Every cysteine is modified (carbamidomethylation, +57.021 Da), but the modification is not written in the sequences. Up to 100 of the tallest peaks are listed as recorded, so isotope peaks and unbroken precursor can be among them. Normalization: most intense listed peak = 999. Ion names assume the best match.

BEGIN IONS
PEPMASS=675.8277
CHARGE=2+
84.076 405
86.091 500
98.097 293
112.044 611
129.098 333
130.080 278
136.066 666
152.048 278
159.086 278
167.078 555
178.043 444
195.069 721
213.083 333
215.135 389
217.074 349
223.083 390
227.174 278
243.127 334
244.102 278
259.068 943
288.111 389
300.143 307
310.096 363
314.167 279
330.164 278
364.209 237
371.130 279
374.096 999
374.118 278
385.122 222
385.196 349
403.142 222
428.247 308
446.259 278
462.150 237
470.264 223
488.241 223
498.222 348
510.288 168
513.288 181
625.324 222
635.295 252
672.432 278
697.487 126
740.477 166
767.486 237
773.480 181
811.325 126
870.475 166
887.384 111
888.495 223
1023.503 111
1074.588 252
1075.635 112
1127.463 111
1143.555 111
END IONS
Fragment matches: 374.096 [b3-H2O+]; 428.247 [y4-H2O+]; 446.259 [y4+]; 672.432 [y6+]; 773.480 [y7+]; 887.384 [b8-H2O+]; 888.495 [y8+]; 1074.588 [y10+]
Interpretation: EM[Oxidation]DADTLIEAVK - probable
Elemental formula: C56H95N13O23S
Explained intensity: 15%
Bonds covered: 5 of 11

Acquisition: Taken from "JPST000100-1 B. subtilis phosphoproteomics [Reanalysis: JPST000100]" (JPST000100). Sample from Bacillus subtilis. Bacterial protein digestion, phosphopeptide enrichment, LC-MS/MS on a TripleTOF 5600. enzyme=trypsin. The peptides were measured on TripleTOF 5600.